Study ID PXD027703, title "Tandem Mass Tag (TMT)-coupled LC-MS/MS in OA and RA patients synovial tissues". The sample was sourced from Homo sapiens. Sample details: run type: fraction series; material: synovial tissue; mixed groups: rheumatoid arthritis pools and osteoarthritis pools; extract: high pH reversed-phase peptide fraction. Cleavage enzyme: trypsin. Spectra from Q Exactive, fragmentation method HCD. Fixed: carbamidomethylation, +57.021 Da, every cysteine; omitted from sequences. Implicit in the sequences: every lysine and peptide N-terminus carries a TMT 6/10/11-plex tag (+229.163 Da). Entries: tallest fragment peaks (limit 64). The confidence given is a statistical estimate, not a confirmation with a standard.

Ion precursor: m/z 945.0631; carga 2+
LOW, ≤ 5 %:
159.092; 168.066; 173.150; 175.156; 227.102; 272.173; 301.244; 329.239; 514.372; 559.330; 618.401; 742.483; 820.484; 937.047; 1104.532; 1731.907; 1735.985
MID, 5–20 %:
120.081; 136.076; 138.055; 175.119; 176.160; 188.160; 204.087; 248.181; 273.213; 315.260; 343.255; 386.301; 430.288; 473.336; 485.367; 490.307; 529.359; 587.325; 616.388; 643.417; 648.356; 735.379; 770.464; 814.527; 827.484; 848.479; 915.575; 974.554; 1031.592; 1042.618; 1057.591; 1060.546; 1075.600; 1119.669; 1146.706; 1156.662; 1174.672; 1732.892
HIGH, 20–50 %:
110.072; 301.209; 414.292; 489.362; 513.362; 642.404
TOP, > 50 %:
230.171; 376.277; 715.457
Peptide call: ALVEQGFTVPEIK - 99%
Monoisotopic mass: 1888.1075 Da
Precursor error: +2.2 ppm
Share of listed intensity explained: 64%
Backbone bonds with an ion: 12 of 12
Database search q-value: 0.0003
Organism: Homo sapiens
Order not fixed by the main ion series: none
Annotated peaks:
| m/z | ion |
|---|---|
| 120.08 | immonium F |
| 227.10 | PE internal |
| 230.17 | whole tag |
| 273.21 | a1 |
| 301.21 | b1 |
| 376.28 | y1 |
| 386.30 | a2 |
| 414.29 | b2 |
| 485.37 | a3 |
| 489.36 | y2 |
| 513.36 | b3 |
| 618.40 | y3 |
| 642.40 | b4 |
| 715.46 | y4 |
| 770.46 | b5 |
| 814.53 | y5 |
| 827.48 | b6 |
| 915.58 | y6 |
| 974.55 | b7 |
| 1057.59 | b8-H2O |
| 1075.60 | b8 |
| 1119.67 | y8 |
| 1156.66 | b9-H2O |
| 1174.67 | b9 |